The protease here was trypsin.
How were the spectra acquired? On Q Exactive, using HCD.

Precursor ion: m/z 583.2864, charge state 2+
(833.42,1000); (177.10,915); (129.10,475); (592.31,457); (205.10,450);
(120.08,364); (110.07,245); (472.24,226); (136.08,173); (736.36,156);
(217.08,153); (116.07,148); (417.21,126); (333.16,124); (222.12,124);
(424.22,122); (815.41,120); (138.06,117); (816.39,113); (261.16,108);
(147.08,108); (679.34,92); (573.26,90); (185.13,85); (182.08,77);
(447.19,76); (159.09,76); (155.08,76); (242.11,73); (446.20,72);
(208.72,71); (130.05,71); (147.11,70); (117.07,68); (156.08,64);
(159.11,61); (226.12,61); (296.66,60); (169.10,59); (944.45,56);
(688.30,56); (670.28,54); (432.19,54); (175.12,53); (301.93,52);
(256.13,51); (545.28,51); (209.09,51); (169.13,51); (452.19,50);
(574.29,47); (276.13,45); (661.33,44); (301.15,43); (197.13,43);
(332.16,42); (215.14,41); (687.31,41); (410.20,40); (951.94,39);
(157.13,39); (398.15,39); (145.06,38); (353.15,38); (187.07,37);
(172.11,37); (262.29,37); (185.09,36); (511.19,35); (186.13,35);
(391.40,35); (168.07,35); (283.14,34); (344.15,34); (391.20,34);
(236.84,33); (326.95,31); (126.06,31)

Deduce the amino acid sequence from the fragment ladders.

In neutral form, the 2+ precursor at m/z 583.2864 has a mass of 1164.558 Da.

y series, read from the C-terminus, beginning at water plus a proton (19.018):
y1 147.11: +128.09 = K
y2 261.16: +114.05 = N
y3 424.22: +163.06 = Y
y5 592.31: +168.09 = a gap, perhaps A + P
y6 679.34: +87.03 = S
y7 736.36: +57.02 = G
y8 833.42: +97.06 = P
Last y ion to whole peptide (MH+): 332.15 = a gap, not read here

From a start of one proton (1.007), the b ions read from the N-terminal end:
b2 205.10: +204.09 = a gap, perhaps F + G
b3 333.16: +128.06 = Q

Result: [204.09 Da]QPGS[168.09 Da]YNK, incomplete where a mass is shown.

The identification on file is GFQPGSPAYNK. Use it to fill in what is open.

- GF: calculated 204.090, observed 204.09
- PA: calculated 168.090, observed 168.09
Peptide mass: 1164.556 Da (calculated).

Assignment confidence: confident, 99%
Ions assigned:
ion	m/z
y1	147.11
y2	261.16
y3	424.22
y5	592.31
y5^2+	296.66
y6	679.34
y7	736.36
y8	833.42
y8^2+	417.21
b2	205.10
b3	333.16
y1-H2O	129.10
y6-H2O	661.33
y8-H2O	815.41
y8-NH3	816.39
y9-NH3	944.45
y9-H2O^2+	472.24
a2	177.10
int GS-CO	117.07
int GS	145.06
int PG	155.08
int PA	169.10
int SP	185.09
int QP	226.12
int PGS	242.11
int SPA	256.13
int FQ	276.13
int QPG	283.14
int PAY	332.16
int PGSPA	410.20
int PAYN	446.20
Imm-F	120.08
Imm-Y	136.08